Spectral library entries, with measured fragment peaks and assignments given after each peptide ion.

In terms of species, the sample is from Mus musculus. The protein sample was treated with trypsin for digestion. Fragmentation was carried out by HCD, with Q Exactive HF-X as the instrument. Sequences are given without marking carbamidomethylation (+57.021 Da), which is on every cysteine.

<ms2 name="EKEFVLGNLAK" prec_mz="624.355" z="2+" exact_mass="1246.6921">
<mz_array>120.081 129.103 130.066 130.087 136.076 147.113 159.092 169.134 175.119 187.145 197.128 199.108 227.103 240.135 341.145 369.177 387.184 417.247 459.255 502.298 545.342 552.260 574.287 615.371 615.854 660.369 710.347 714.452 738.335 806.431 807.433 830.476 861.521 917.504 921.477 954.414 990.565 1032.530 1050.515 1098.472</mz_array>
<intensity_array>0.178 1.000 0.307 0.123 0.292 0.266 0.373 0.155 0.243 0.172 0.125 0.124 0.236 0.481 0.204 0.133 0.137 0.145 0.286 0.234 0.200 0.385 0.517 0.343 0.125 0.289 0.137 0.227 0.200 0.242 0.381 0.161 0.275 0.186 0.199 0.216 0.342 0.215 0.151 0.137</intensity_array>
<assignment>"Imm-F" "y1-H2O" "" "y1-NH3" "" "y1" "" "" "" "" "" "" "" "b2-H2O" "" "b3-H2O" "b3" "int. FVLG" "" "y5" "" "" "" "" "" "" "" "y7" "" "" "" "" "y8" "" "" "" "y9" "" "" ""</assignment>
</ms2>
Estimated probability: 99%

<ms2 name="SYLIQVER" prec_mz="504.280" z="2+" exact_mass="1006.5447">
<mz_array>104.053 110.072 120.081 129.103 136.076 147.113 157.097 173.056 175.119 181.098 185.092 185.165 191.082 199.181 201.106 223.108 229.100 251.103 271.107 303.923 314.135 316.132 364.189 438.733 450.245 480.251 531.289 533.251 563.331 578.306 579.307 599.294 644.373 673.367 692.373 705.432 736.350 757.460 779.405 876.458</mz_array>
<intensity_array>0.826 0.153 0.199 0.213 0.462 0.115 0.105 0.070 0.253 0.106 0.145 0.073 0.066 0.072 0.155 0.446 0.115 0.225 0.101 0.075 0.079 0.066 0.074 1.000 0.216 0.091 0.227 0.160 0.313 0.128 0.138 0.118 0.248 0.121 0.277 0.064 0.069 0.274 0.947 0.828</intensity_array>
<assignment>"" "" "" "" "Imm-Y" "" "" "" "y1" "" "" "" "" "" "" "a2" "" "b2" "" "" "" "" "b3" "" "" "" "y4" "" "" "" "" "" "y5" "" "" "" "" "y6" "" ""</assignment>
</ms2>
Estimated probability: 99%

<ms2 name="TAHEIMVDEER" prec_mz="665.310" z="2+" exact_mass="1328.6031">
<mz_array>101.071 110.072 127.050 129.103 175.120 208.072 216.749 225.099 242.115 267.108 303.944 304.162 310.150 340.126 363.188 369.720 439.193 471.268 490.775 519.286 528.291 552.284 579.268 629.974 630.313 647.304 656.315 660.326 660.830 738.425 749.370 778.339 787.341 795.454 891.423 956.437 980.535 1012.431 1020.468 1105.542</mz_array>
<intensity_array>0.167 0.664 0.142 0.287 0.227 0.142 0.387 0.676 0.131 0.237 0.229 0.226 0.343 0.148 0.135 0.152 0.312 0.156 0.135 0.134 0.358 0.146 1.000 0.277 0.146 0.211 0.223 0.449 0.633 0.385 0.148 0.372 0.159 0.268 0.585 0.133 0.211 0.242 0.493 0.331</intensity_array>
<assignment>"" "Imm-H" "" "" "y1" "" "" "" "" "int. HE" "" "y2" "b3" "" "" "" "b4" "" "" "" "" "b5" "y9++" "" "" "y5" "" "" "" "" "" "y6" "" "" "y7" "" "" "" "y8" ""</assignment>
</ms2>
Estimated probability: 99%